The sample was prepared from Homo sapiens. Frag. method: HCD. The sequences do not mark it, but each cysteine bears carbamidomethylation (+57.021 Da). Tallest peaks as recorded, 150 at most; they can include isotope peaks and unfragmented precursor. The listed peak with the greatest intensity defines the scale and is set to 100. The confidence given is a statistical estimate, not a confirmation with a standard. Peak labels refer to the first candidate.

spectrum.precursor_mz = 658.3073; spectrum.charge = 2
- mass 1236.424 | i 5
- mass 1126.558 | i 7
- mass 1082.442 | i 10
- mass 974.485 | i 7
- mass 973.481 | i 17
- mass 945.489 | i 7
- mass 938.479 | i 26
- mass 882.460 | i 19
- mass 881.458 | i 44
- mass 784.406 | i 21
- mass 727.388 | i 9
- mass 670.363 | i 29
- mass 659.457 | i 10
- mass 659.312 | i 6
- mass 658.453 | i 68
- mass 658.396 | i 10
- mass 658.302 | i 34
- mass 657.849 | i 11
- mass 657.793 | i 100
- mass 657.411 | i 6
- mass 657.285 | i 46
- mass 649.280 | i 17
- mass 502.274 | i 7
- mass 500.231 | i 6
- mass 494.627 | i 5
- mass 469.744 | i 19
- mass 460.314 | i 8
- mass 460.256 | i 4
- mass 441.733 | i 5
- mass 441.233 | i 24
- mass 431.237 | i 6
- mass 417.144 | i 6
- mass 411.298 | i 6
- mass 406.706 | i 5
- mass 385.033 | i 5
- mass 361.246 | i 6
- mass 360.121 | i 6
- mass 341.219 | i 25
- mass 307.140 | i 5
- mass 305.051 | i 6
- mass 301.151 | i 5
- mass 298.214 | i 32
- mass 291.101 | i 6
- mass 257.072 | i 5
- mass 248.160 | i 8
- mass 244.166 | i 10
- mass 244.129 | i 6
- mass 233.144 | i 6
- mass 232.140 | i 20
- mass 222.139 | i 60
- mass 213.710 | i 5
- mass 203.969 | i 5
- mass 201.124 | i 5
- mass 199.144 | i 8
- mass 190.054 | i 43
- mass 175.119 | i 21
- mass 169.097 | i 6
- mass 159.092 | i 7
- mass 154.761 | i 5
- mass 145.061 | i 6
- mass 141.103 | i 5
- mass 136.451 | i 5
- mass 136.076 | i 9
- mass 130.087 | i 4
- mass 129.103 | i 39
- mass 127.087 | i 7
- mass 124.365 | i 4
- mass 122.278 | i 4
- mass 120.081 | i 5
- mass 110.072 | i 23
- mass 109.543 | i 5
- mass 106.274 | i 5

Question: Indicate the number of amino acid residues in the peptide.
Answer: The peptide is 15 residues long.

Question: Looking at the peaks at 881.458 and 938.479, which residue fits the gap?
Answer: The interval measures 57.021 and matches glycine (G), residue mass 57.021.

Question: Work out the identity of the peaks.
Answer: 175.119 -> y1 +R; 232.140 -> y2 +G; 431.237 -> y5 +AAG; 502.274 -> y6 +A; 670.363 -> y8 +PA; 727.388 -> y9 +G; 784.406 -> y10 +G; 881.458 -> y11 +P; 441.233 -> y11^2+; 938.479 -> y12 +G; 469.744 -> y12^2+; 1126.558 -> y14 +TS; 190.054 -> b1 +[Acetyl]-M[Oxidation]; 291.101 -> b2 +T; 360.121 -> b3-H2O; 417.144 -> b4-H2O; 658.302 -> p^2+; 141.103 -> internal PA-CO; 145.061 -> internal SG; 169.097 -> internal PA; 233.144 -> y2 M+1; 441.733 -> y11^2+ M+1; 882.460 -> y11 M+1

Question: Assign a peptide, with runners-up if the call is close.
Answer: [Acetyl]-M[Oxidation]TSGPGGPAAAAGGR (99%)

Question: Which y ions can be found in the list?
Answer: y1, y2, y5, y6, y8, y9, y10, y11, y12 and y14.

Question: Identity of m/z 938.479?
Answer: The peak at m/z 938.479 belongs to y12, i.e. the last 12 residues (GPGGPAAAAGGR), charge 1+.